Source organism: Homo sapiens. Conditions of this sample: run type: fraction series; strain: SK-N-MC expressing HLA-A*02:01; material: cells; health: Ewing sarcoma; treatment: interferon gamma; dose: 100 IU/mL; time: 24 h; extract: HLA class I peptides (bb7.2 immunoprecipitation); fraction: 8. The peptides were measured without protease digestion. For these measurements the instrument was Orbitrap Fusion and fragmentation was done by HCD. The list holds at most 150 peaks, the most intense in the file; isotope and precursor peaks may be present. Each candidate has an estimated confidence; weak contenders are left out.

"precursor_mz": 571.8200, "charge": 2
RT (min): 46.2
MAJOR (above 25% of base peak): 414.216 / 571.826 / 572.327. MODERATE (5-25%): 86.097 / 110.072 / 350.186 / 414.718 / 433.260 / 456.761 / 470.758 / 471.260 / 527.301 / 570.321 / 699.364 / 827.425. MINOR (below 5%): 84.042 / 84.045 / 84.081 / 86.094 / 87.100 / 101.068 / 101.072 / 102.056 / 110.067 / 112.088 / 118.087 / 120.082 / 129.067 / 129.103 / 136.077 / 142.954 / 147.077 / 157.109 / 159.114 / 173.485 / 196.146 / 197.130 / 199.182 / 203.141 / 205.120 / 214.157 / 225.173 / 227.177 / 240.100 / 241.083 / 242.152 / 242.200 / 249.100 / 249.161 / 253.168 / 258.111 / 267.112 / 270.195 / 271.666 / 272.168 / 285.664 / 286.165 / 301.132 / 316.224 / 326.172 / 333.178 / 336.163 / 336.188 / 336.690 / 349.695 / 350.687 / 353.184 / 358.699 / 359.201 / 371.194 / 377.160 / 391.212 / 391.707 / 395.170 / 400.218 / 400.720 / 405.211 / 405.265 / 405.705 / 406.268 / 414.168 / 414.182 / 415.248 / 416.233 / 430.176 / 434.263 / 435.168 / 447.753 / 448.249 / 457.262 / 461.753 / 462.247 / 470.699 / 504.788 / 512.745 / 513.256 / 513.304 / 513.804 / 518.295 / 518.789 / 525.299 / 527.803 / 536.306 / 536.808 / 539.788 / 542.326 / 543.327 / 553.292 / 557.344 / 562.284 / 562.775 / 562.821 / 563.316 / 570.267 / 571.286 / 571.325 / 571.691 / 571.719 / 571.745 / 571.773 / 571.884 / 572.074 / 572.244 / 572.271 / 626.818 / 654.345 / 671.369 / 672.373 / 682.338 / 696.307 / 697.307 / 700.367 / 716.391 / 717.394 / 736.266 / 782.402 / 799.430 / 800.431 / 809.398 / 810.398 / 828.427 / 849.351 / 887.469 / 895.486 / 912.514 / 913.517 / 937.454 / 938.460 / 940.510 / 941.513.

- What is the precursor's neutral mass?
  Computed: 1141.625 Da. Method: (m/z − 1.00728) × 2.

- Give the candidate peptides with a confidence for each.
  RLYHEQLLA (99%)

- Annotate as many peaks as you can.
  84.045 immonium E-H2O, 86.097 immonium L/I, 87.100 immonium L/I isotope, 101.072 immonium Q, 102.056 immonium E, 110.072 immonium H, 112.088 immonium R-NH3, 136.077 immonium Y, 199.182 internal LL-CO, 203.141 y2, 214.157 internal QL-CO, 227.177 internal LL, 240.100 internal EQ-H2O, 242.152 internal QL, 242.200 a2, 249.100 internal HE-H2O, 253.168 b2-NH3, 258.111 internal EQ, 267.112 internal HE, 270.195 b2, 285.664 b4²⁺, 286.165 b4²⁺ isotope, 301.132 internal YH, 316.224 y3, 350.186 b5²⁺, 350.687 b5²⁺ isotope, 353.184 internal EQL-H2O, 371.194 internal EQL, 377.160 internal HEQ-H2O, 395.170 internal HEQ, 405.211 b6-H2O²⁺, 405.265 a3, 405.705 b6-NH3²⁺, 406.268 a3 isotope, 414.216 b6²⁺, 414.718 b6²⁺ isotope, 415.248 b3-H2O, 416.233 b3-NH3, 430.176 internal YHE, 433.260 b3, 434.263 b3 isotope, 461.753 b7-H2O²⁺, 462.247 b7-NH3²⁺, 470.758 b7²⁺, 471.260 b7²⁺ isotope, 518.295 b8-H2O²⁺, 518.789 b8-NH3²⁺, 527.301 b8²⁺, 527.803 b8²⁺ isotope, 553.292 b4-NH3, 562.821 parent-H2O²⁺, 571.826 parent²⁺, 671.369 a5, 672.373 a5 isotope, 682.338 b5-NH3, 699.364 b5, 700.367 b5 isotope, 799.430 a6, 800.431 a6 isotope, 827.425 b6, 828.427 b6 isotope, 912.514 a7, 913.517 a7 isotope, 940.510 b7, 941.513 b7 isotope

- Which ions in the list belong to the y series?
  y2 and y3.

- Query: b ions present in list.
  b2, b3, b4, b5, b6, b7 and b8.

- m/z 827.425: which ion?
  m/z 827.425 is labelled b6, which refers to the first 6 residues (RLYHEQ), charge 1+.